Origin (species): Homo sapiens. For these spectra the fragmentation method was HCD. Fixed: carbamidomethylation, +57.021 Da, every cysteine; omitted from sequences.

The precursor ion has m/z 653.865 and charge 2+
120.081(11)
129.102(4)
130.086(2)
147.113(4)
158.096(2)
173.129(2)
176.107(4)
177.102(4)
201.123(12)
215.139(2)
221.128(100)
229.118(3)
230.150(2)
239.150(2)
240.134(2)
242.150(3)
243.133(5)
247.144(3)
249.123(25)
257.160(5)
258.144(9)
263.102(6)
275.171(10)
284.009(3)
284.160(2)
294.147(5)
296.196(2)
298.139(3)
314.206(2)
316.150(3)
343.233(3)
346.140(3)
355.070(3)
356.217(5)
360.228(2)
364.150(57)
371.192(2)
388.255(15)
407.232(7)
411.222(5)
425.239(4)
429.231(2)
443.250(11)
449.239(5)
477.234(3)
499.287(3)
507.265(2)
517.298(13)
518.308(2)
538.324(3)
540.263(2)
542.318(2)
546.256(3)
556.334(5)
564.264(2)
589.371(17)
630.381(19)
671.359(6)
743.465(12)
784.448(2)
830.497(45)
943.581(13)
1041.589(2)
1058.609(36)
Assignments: {"147.113": "y1 +K", "275.171": "y2 +Q", "388.255": "y3 +I", "517.298": "y4 +E", "630.381": "y5 +L", "743.465": "y6 +I", "830.497": "y7 +S", "943.581": "y8 +I", "1058.609": "y9 +D", "249.123": "b2 +TF", "364.150": "b3 +D", "477.234": "b4 +I", "564.264": "b5 +S", "129.102": "y1-H2O", "130.086": "y1-NH3", "257.160": "y2-H2O", "258.144": "y2-NH3", "499.287": "y4-H2O", "1041.589": "y9-NH3", "346.140": "b3-H2O", "546.256": "b5-H2O", "221.128": "a2", "449.239": "a4", "173.129": "internal IS-CO", "201.123": "internal IS", "215.139": "internal LE-CO", "229.118": "internal DI", "242.150": "internal IQ", "243.133": "internal LE", "263.102": "internal FD", "296.196": "internal ISI-H2O", "298.139": "internal DIS-H2O", "314.206": "internal ISI", "316.150": "internal DIS", "356.217": "internal ILE", "371.192": "internal EIQ", "429.231": "internal DISI", "443.250": "internal SILE", "120.081": "immonium F"}
Ranking:
1) TFDISILEIQK (prob. 99%)
Mods: none | Formula: C60H99N13O19 | Backbone bonds with an ion: 9 of 10 | Protein match: Stress-70 protein, mitochondrial (HSPA9, P38646) | Species: Homo sapiens | Stretches of unproven order: T1-F2